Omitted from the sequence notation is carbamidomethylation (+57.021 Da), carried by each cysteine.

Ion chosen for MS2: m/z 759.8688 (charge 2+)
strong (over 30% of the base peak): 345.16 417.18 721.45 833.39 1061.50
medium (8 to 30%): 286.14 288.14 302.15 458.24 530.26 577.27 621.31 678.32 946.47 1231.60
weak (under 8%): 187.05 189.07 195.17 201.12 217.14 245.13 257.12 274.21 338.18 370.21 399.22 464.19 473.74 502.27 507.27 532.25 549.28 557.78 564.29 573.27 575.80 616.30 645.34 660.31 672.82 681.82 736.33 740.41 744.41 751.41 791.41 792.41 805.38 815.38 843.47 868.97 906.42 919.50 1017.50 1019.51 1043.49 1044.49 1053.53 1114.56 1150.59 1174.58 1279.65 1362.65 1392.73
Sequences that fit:
1) [Carbamyl]-IMGLDLPDGGHLTH	0.99
Chemical formula: C65H103N19O21S
Mass error: -4.4 ppm
Intensity explained: 68%
Bond coverage: 12 of 13
Order taken from the database: T13-H14
Peak labels:
189.07 internal MG
257.12 y2
286.14 internal GLD
288.14 b2
302.15 internal MGL
345.16 b3
370.21 y3
399.22 internal GLDL
417.18 internal MGLD
458.24 b4
464.19 internal PDGGH
473.74 y9++
507.27 y4
564.29 y5
573.27 b5
577.27 internal PDGGHL
616.30 y12++
621.31 y6
672.82 y13-H2O++
681.82 y13++
736.33 y7
815.38 y8-H2O
833.39 y8
946.47 y9
1043.49 y10-H2O
1061.50 y10
1174.58 y11
1231.60 y12
1362.65 y13

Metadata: The sample was sourced from Homo sapiens. Recorded for this sample: strain: BT-474; material: cultured breast cancer cells; extract: full proteome, hydrophilic strong anion exchange fractionation; fraction: 18. These are HCD spectra.